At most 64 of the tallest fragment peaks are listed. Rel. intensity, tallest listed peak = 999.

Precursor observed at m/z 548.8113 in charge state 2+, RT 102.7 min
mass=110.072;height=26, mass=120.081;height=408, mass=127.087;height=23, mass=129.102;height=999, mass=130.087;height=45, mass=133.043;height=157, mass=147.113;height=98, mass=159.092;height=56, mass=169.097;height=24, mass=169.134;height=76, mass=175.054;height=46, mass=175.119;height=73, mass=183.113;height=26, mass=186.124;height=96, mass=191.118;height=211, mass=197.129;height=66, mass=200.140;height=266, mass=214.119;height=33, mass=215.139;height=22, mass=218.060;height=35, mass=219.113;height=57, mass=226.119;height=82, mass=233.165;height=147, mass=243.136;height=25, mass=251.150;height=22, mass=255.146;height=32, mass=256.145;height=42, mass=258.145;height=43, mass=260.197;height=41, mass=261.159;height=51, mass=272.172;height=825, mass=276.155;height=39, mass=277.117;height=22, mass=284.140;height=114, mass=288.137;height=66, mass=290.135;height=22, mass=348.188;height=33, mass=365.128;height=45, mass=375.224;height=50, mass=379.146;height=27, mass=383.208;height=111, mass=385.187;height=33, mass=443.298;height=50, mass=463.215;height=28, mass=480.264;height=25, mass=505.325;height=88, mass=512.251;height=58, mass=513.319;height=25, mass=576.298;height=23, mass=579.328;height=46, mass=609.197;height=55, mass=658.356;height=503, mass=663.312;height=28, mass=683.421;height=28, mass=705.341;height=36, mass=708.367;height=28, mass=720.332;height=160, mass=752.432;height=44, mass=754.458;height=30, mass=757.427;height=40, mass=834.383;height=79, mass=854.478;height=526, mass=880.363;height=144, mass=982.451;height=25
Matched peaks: {"147.113": "y1+", "276.155": "y2+", "375.224": "y3+", "658.356": "y5+", "757.427": "y6+", "854.478": "y7+", "129.102": "y1-H2O+", "130.087": "y1-NH3+", "258.145": "y2-H2O+", "226.119": "b2-NH3+", "383.208": "VPW internal", "480.264": "PVPW internal", "512.251": "PWVE internal", "579.328": "PVPWV internal", "159.092": "imm(W)"}
Likeliest peptide: (+43.01)-AKPVPWVEK [98%]
Modified residues: carbamylation on the N-terminus | Chemical formula: C52H81N13O13 | Precursor mass error: +0.3 ppm | Explained intensity: 40% | Bond coverage: 6 of 8 | Species: Homo sapiens | Measured neutral mass: 1095.608 Da

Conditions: Organism(s): Homo sapiens. Peptides were produced with trypsin as the protease. Fragmentation by HCD.